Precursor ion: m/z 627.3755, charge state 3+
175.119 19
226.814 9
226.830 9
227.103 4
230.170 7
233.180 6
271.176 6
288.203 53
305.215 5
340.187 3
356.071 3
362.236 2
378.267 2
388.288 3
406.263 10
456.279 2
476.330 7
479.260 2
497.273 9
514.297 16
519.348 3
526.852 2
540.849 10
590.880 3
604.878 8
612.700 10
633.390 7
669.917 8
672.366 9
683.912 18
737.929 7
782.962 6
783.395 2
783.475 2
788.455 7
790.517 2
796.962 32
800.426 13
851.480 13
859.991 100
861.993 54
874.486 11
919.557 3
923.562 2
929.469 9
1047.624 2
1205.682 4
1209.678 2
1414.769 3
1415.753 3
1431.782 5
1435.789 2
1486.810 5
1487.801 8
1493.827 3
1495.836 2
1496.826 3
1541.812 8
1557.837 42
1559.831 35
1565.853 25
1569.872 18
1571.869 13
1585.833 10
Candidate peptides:
1) [TMTpro]-TLK[TMTpro]EQGTPEIR | secure, 99%
Modifications: a TMTpro tag on the N-terminus and a TMTpro tag on K3 | Chemical formula: C70[13C]14H144N18[15N]4O25 | Monoisotopic mass: 1879.1024 Da | Intensity explained: 36% | Cleavages seen: 9 of 10 | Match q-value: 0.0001 | Measured neutral mass: 1879.105 Da
Annotated peaks: 175.12 = y1; 271.18 = y2-NH3; 288.20 = y2; 305.22 = intact tag; 340.19 = internal PEI; 378.27 = a1; 406.26 = b1; 476.33 = b3^2; 497.27 = y4-NH3; 514.30 = y4; 519.35 = b2; 540.85 = b4^2; 604.88 = b5^2; 633.39 = b6^2; 672.37 = y6; 683.91 = b7^2; 737.93 = y10^2; 783.40 = y7-NH3; 788.46 = b9-NH3^2; 796.96 = b9^2; 800.43 = y7; 929.47 = y8

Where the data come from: Enzyme: trypsin. The instrument was Orbitrap Fusion Lumos.